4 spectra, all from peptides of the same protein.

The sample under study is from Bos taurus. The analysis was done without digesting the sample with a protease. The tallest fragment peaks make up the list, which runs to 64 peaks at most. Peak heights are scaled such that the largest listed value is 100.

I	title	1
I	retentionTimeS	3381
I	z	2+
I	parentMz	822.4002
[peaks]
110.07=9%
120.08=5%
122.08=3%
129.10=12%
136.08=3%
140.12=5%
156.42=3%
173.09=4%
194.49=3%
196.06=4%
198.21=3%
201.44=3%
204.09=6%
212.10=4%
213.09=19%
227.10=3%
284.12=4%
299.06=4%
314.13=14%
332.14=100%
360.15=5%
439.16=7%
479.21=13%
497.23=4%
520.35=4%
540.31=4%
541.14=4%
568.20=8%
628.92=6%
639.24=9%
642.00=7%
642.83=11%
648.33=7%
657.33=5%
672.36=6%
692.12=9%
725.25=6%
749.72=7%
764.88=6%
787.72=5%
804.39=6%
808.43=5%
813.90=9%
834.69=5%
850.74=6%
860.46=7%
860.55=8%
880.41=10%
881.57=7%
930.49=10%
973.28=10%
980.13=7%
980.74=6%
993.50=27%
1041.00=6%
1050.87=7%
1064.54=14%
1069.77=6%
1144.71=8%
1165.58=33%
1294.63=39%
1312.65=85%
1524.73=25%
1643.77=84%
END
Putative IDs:
1. DDAHEAKLIATFPDT: confident, 99%
Peak annotations:
332.14 → y3
1312.65 → b12
1294.63 → b12-H2O
1165.58 → b11
993.50 → b9
1524.73 → b14
213.09 → int(PD)
1064.54 → b10
314.13 → y3-H2O
479.21 → y4
880.41 → b8
639.24 → b6
110.07 → immonium H
568.20 → b5
439.16 → b4
764.88 → y14 2+
120.08 → immonium F
360.15 → int(FPD)
173.09 → int(AT)

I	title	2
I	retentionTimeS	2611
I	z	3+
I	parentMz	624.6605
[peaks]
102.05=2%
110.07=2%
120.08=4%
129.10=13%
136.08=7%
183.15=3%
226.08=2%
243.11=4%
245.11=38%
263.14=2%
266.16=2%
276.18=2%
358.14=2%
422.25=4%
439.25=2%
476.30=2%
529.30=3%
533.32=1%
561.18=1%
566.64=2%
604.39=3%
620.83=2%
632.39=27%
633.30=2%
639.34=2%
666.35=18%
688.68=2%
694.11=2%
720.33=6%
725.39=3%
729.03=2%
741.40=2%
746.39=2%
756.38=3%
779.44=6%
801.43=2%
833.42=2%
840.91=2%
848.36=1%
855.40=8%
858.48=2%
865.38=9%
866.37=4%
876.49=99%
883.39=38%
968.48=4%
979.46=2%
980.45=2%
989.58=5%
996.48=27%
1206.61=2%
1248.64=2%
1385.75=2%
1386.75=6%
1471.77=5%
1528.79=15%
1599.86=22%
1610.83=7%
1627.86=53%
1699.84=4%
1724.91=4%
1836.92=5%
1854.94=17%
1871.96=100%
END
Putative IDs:
1. NQDKFSYLPIHKGVPE: confident, 99%
Peak annotations:
1871.96 → precursor
876.49 → y8
1627.86 → b14
883.39 → b7
245.11 → y2
996.48 → b8
632.39 → int(PIHKGV)
1599.86 → a14
666.35 → y6
1528.79 → b13
865.38 → b7-H2O
855.40 → a7
136.08 → immonium Y
1610.83 → b14-NH3
1386.75 → y12
720.33 → b6
779.44 → y7
1471.77 → b12
989.58 → y9
120.08 → immonium F
968.48 → a8
243.11 → b2
422.25 → int(HKGV)
1724.91 → b15
866.37 → b7-NH3
529.30 → y5
756.38 → b13-NH3 2+
476.30 → int(PIHK)
110.07 → immonium H
226.08 → b2-NH3
979.46 → b8-NH3
633.30 → b5
102.05 → immonium E
358.14 → b3
858.48 → y8-H2O
1206.61 → b10
266.16 → int(HK)
533.32 → int(PIHKG)

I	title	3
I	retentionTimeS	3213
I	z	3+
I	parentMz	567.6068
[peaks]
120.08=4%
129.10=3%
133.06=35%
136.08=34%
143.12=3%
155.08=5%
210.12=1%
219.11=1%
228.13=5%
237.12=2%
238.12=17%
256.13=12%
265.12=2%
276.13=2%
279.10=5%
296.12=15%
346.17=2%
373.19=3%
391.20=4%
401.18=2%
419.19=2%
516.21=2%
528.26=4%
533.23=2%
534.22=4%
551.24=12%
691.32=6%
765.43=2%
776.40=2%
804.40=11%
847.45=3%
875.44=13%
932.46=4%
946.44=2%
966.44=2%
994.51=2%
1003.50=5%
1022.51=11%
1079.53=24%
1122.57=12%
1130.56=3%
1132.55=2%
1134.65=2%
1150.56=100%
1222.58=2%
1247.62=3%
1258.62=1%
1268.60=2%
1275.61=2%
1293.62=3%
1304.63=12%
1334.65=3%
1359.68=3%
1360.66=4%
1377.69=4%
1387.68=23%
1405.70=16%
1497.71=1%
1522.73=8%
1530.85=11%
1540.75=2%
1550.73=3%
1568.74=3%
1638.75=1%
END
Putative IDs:
1. KDFHYIAFGAPGTYN: confident, 99%
Peak annotations:
1150.56 → b10
133.06 → y1
136.08 → immonium Y
1079.53 → b9
1387.68 → b13-H2O
238.12 → int(PGT-H2O)
1405.70 → b13
296.12 → y2
875.44 → b7
551.24 → y5
256.13 → int(PGT)
1304.63 → b12
1122.57 → a10
804.40 → b6
1022.51 → b8
691.32 → b5
279.10 → y2-NH3
155.08 → int(PG)
528.26 → b4
391.20 → b3
534.22 → y5-NH3
120.08 → immonium F
1377.69 → a13
847.45 → a7
1247.62 → b11
1550.73 → b14-H2O
373.19 → b3-H2O
1568.74 → b14
533.23 → y5-H2O
237.12 → int(TY-CO)
276.13 → int(AFG)
776.40 → a6
419.19 → int(PGTY)
1132.55 → b10-H2O
265.12 → int(TY)
1540.75 → a14
994.51 → a8
219.11 → int(AF)

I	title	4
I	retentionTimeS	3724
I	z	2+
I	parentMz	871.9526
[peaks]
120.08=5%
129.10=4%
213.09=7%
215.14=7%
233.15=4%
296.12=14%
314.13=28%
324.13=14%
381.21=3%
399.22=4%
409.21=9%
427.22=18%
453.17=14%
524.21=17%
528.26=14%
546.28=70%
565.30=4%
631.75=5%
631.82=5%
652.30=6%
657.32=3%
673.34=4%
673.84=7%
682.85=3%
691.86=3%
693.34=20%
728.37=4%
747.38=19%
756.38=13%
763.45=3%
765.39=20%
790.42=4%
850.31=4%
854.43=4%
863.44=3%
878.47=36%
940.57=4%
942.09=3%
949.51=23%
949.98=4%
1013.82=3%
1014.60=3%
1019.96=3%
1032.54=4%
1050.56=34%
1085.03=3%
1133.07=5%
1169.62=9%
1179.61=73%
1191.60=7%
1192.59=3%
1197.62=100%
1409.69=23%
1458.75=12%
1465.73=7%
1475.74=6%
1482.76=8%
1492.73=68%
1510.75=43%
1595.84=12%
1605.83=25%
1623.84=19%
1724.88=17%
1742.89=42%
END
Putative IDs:
1. DAHEAKLIATFPDTLT: confident, 99%
Peak annotations:
1197.62 → b11
1179.61 → b11-H2O
546.28 → y5
1492.73 → b14-H2O
1510.75 → b14
1742.89 → precursor
878.47 → b8
1050.56 → b10
314.13 → int(PDT)
1605.83 → b15-H2O
1409.69 → b13
949.51 → b9
765.39 → b7
693.34 → y6
1623.84 → b15
747.38 → b7-H2O
427.22 → int(PDTL)
524.21 → b5
296.12 → int(PDT-H2O)
528.26 → y5-H2O
453.17 → b4
324.13 → b3
1595.84 → a15
1169.62 → a11
1482.76 → a14
215.14 → y2-H2O
213.09 → int(PD)
652.30 → b6
120.08 → immonium F
1032.54 → b10-H2O
233.15 → y2
863.44 → precursor-NH3 2+

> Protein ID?
Integrin alpha-6 (ITGA6, E1BFQ6).

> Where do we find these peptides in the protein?
KDFHYIAFGAPGTYN (198-212), NQDKFSYLPIHKGVPE (687-702), DDAHEAKLIATFPDT (732-746), DAHEAKLIATFPDTLT (733-748).

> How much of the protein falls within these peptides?
The peptides cover 48 of the 1130 residues, i.e. 4%.